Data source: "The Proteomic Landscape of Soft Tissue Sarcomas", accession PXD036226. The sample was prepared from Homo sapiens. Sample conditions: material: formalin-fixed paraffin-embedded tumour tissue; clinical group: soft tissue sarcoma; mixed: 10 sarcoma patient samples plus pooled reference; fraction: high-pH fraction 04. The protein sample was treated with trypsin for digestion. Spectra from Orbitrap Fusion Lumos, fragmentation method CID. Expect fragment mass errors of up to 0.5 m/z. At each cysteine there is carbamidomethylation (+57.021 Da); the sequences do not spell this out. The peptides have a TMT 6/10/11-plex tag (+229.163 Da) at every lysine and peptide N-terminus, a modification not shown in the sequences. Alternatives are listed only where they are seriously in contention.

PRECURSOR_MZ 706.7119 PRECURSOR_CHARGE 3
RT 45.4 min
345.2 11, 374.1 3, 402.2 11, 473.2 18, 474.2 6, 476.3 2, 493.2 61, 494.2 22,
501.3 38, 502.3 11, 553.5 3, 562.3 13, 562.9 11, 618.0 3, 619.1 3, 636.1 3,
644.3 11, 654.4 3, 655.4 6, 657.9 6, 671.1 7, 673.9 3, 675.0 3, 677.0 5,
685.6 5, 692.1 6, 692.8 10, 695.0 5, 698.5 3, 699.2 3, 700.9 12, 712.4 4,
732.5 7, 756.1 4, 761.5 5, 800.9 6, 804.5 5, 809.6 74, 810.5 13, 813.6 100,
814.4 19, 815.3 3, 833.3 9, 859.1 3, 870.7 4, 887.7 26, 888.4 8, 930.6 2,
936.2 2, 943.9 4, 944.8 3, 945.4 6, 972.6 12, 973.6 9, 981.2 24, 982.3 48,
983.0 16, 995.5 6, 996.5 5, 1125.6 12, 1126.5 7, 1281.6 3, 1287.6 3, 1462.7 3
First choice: DGVPGGPGETGKN(deam)GGFGR (98%)
Modifications: deamidation on N13 | Elemental formula: C85[13C]8H146N24[15N]2O30 | Intensity explained: 63% | Bond coverage: 11 of 17 | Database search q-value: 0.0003 | Organism: Homo sapiens | Observed mass: 2117.114 Da | Order not fixed by the main ion series: P4-G5, P7-E9, T10-K12
Explained peaks: 493.2 is y5, 562.3 is y9++, 732.5 is y13++, 809.6 is y15++ +PG, 859.1 is y16++ +V, 887.7 is y17++ +G, 345.2 is b1 +D, 402.2 is b2 +G, 501.3 is b3 +V, 712.4 is b6 +PGG, 995.5 is b9 +PGE, 756.1 is b12++ +TGK, 813.6 is b13++ +N(deam), 870.7 is b15++ +GG, 943.9 is b16++ +F, 972.6 is b17++ +G, 476.3 is y5-NH3, 804.5 is b13-H2O++, 374.1 is a2, 473.2 is a3, 1125.6 is a11, 833.3 is b14-H2O++ or b14-NH3++, 700.9 is precursor-H2O+++, 494.2 is y5 isotope, 502.3 is b3 isotope, 996.5 is b9 isotope